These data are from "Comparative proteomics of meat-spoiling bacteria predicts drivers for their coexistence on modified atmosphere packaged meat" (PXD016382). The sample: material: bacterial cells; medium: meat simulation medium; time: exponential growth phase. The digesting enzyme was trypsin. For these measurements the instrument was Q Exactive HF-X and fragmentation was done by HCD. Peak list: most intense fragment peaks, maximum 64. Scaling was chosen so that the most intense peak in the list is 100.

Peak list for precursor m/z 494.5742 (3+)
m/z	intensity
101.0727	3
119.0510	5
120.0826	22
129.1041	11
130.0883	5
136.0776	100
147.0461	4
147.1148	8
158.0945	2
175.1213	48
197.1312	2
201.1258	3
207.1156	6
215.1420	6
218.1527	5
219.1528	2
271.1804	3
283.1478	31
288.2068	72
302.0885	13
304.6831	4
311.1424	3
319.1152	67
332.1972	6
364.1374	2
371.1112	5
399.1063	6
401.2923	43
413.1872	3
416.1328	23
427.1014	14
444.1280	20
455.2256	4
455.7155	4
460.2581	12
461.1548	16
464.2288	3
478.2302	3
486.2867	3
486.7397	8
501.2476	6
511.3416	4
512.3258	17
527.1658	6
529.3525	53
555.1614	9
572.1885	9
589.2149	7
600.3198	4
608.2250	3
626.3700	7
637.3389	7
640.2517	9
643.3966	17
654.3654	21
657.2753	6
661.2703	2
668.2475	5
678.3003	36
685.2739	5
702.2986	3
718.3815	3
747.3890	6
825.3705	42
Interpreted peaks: 120.0826 (F immonium), 158.0945 (y1-NH3), 175.1213 (y1), 207.1156 (a2), 271.1804 (y2-NH3), 288.2068 (y2), 460.2581 (y4), 478.2302 (b4)
Best candidate: SFKDSN(+0.98)GDGIGDLR [very low]